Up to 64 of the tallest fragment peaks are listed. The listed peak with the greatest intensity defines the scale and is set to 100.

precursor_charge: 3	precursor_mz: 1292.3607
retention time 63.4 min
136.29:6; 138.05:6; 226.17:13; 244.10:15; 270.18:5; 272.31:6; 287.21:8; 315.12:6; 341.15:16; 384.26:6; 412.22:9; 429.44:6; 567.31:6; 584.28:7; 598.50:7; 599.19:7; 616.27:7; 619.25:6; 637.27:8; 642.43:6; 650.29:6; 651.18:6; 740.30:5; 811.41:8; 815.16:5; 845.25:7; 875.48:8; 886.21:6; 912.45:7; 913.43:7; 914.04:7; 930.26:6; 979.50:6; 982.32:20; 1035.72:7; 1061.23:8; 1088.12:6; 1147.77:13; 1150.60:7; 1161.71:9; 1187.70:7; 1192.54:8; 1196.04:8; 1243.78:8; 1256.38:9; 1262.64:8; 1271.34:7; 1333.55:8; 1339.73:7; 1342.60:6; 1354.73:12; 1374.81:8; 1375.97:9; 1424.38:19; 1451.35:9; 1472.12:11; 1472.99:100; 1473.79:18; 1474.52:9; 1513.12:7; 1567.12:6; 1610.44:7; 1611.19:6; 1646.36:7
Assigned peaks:
  1354.73 y13
  1035.72 y20^2
  1262.64 y25^2
  1375.97 y27^2
  1424.38 y28^2
  1472.99 y29^2
  982.32 y29^3
  1610.44 y32^2
  1646.36 y33^2
  584.28 b7
  637.27 b8-18
  811.41 b10-18
  912.45 b11-18
  226.17 b3-18 or y2-18
  244.10 y2 or b3
  412.22 y4 or b5
Best match: ATAAPTAASSTPPPEGATPQPGVHN[Deamidated]LPVPTLFGTVKPAPK via the M+1 peak
Confidence in the match: 85%
Elemental formula: C175H277N45O54
Source protein: Zinc finger CCCH domain-containing protein 4 (Zc3h4, Q6ZPZ3)
Organism: Mus musculus
Residues the ladder does not order: A1-A7, S9-T11, P14-E15, G16-Q20, P21-P27, V28-K40

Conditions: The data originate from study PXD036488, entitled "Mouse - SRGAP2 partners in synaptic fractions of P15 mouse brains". The origin of the sample is Mus musculus. The protein sample was treated with trypsin for digestion. Instrument and fragmentation method: Orbitrap Fusion, HCD. The fragment scans are low resolution (about ±0.5 m/z).